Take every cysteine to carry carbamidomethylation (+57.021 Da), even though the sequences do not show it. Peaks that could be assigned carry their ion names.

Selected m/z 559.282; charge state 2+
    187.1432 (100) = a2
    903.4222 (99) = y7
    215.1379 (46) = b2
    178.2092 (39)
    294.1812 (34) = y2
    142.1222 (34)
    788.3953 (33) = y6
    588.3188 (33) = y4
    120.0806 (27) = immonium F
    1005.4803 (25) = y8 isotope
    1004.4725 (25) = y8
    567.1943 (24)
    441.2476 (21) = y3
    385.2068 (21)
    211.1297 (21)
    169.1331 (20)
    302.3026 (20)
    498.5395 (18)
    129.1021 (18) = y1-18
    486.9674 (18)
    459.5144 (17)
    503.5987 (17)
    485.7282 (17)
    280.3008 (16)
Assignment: LTDAEFFFK
Estimated confidence: 0.99
Formula: C55H76N10O15
Calculated monoisotopic mass: 1116.5492 Da
Bonds covered: 6 of 8
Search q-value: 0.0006
Measured neutral mass: 1116.549 Da

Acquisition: Protease: trypsin. The mass spectrometer used was Orbitrap Fusion Lumos, with HCD as the fragmentation method.